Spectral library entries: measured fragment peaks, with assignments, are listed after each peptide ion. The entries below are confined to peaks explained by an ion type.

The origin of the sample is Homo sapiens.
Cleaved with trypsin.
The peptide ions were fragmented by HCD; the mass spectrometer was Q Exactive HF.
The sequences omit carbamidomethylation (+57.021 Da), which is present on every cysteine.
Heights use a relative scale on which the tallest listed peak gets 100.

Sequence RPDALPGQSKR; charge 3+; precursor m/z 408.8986
175.119 31 y_1
328.180 7 y_6-NH3²⁺
336.693 46 y_6²⁺
369.188 36 b_3
390.245 16 y_3
403.219 8 parent-NH3³⁺
412.229 8 a_4
440.225 100 b_4
486.267 22 y_9²⁺
518.304 9 y_4
525.315 21 a_5
536.282 30 b_5-NH3
553.309 58 b_5
558.298 11 y_5-NH3
575.326 49 y_5
672.378 67 y_6
Chance of being right: 0.99

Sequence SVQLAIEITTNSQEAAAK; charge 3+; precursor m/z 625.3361
129.102 14 y_1-H2O
130.086 10 y_1-NH3
147.113 15 y_1
157.134 15 int(LA-CO)
159.113 100 a_2
185.129 13 int(LA)
187.108 31 b_2
197.129 11 int(IT-H2O)
201.124 12 y_2-NH3
214.155 12 int(QL-CO)
215.139 17 int(IT)
216.098 8 int(TN)
218.150 13 y_2
228.134 8 int(VQ)
242.150 15 int(QL)
243.134 17 int(IE)
289.187 12 y_3
313.187 13 int(QLA)
314.171 14 int(AIE)
315.166 38 b_3
360.224 16 y_4
410.240 8 b_4-H2O
426.270 5 int(QLAI)
427.254 12 int(LAIE)
428.251 13 b_4
481.277 12 b_5-H2O
489.267 14 y_5
499.288 19 b_5
594.361 5 b_6-H2O
612.374 9 b_6
617.326 13 y_6
704.358 28 y_7
723.399 5 b_7-H2O
741.414 12 b_7
801.376 9 y_8-NH3
818.399 32 y_8
902.425 9 y_9-NH3
919.449 32 y_9
1003.471 9 y_10-NH3
1020.495 31 y_10
1133.587 8 y_11
1245.603 5 y_12-NH3
1262.616 6 y_12
Chance of being right: 0.99